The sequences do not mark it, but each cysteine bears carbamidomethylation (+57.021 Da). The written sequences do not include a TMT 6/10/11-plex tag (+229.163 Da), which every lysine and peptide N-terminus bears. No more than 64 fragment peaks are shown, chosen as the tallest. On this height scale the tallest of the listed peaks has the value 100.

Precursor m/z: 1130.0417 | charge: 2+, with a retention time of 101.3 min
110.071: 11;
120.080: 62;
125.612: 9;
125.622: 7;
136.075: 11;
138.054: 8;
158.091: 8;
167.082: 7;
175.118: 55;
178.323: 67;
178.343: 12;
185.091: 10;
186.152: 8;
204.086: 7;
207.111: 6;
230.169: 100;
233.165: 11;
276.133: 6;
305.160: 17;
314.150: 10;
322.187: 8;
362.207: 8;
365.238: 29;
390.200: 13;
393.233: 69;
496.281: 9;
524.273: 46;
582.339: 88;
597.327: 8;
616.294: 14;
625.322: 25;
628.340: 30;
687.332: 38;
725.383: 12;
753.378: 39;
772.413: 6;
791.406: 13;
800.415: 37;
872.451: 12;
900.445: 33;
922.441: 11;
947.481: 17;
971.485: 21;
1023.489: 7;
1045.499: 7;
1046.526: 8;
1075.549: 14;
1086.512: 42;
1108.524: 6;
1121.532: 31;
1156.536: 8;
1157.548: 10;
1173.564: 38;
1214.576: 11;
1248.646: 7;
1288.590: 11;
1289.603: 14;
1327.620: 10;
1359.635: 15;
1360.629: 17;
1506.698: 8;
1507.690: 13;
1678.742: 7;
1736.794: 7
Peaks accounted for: F immonium at 120.080, Y immonium at 136.075, y1-NH3 at 158.091, y1 at 175.118, cleaved tag at 230.169, int(QF) at 276.133, y2-NH3 at 305.160, y2 at 322.187, a1 at 365.238, b1 at 393.233, a2 at 496.281, b2 at 524.273, y4 at 582.339, a3 at 597.327, b3 at 625.322, a4 at 725.383, b4 at 753.378, a5 at 872.451, b5 at 900.445, b6 at 971.485, y8 at 1045.499, b7 at 1086.512, prec-NH3^2+ at 1121.532, y9-NH3 at 1156.536, y9-NH3 isotope at 1157.548, y9 at 1173.564, b8 at 1214.576, y10 at 1288.590, y10 isotope at 1289.603, y11 at 1359.635, y11 isotope at 1360.629, y12 at 1506.698, y12 isotope at 1507.690
Peptide matches:
- YMTQFADQNFSDFLFR, very high, 99%
PTMs: only the fixed ones
Chemical formula: C102[13C]4H148N23[15N]O29S
Theoretical neutral mass: 2258.0669 Da
Mass error: +0.8 ppm
Share of listed intensity explained: 67%
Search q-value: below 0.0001
Source protein: Nuclear pore complex protein Nup133 (NUP133, Q8WUM0)
Organism: Homo sapiens
Residues whose order the peaks leave open: N9-D12, F13-L14

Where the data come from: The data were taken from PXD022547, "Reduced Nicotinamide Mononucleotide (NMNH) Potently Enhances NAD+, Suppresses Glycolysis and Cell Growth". Organism: Homo sapiens. The protein sample was treated with trypsin for digestion. Mass spectrometer: Orbitrap Fusion Lumos. Fragmentation method: HCD.